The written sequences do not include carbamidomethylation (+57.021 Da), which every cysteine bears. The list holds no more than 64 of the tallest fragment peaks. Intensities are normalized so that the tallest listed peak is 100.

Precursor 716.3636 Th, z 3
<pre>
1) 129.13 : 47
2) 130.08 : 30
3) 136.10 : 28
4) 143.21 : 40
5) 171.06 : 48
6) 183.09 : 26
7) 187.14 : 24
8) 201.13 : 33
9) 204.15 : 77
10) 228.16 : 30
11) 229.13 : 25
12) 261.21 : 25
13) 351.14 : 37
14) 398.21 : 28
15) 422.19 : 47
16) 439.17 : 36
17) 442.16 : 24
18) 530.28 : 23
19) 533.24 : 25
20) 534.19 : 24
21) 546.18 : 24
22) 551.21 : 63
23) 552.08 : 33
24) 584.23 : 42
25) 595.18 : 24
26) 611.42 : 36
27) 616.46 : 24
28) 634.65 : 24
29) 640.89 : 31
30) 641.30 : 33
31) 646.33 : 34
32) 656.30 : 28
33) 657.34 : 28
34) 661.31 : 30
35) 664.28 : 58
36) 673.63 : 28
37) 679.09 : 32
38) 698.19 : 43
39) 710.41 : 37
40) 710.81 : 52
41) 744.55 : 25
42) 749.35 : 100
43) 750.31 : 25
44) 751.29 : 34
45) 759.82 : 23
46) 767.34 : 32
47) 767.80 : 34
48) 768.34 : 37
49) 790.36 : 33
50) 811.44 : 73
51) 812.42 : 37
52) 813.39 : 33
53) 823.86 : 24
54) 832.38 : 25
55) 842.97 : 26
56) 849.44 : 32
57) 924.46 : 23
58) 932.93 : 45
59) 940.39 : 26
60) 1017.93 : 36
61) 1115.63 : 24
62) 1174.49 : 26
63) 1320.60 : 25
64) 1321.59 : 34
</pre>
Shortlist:
  IGLNSQDVKDEHFIEAFGK - 99%
Mods: none
Formula: C96H147N25O31
Calculated monoisotopic mass: 2146.0695 Da
Precursor mass error: -0.2 ppm
Intensity explained: 40%
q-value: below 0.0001
Protein: Protein nucleotidyltransferase YdiU (ydiU, Q115Q9)
Position in protein: 46-64
Precursor neutral mass: 2146.069 Da
Order taken from the database: D7-V8, K9-H12, G18-K19
Identified fragments:
m/z 129.13: y1-H2O
m/z 171.06: b2
m/z 187.14: y2-NH3
m/z 204.15: y2
m/z 351.14: y3
m/z 398.21: b4
m/z 422.19: y4
m/z 530.28: y9-H2O^2
m/z 533.24: y5-H2O or b14^3
m/z 551.21: y5
m/z 584.23: y15^3
m/z 595.18: b6-H2O
m/z 661.31: y11^2
m/z 664.28: y6
m/z 768.34: y13^2
m/z 811.44: y7
m/z 812.42: y7 13C
m/z 832.38: y14^2
m/z 932.93: y16^2
m/z 1017.93: y18^2
m/z 1174.49: y10-H2O
m/z 1320.60: y11

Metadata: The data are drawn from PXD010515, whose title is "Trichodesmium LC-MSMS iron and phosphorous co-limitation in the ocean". Biological source: Trichodesmium erythraeum IMS101. Enzymatic digestion was performed using trypsin. Which instrument? Orbitrap Fusion. The fragment scans are low resolution (about ±0.5 m/z).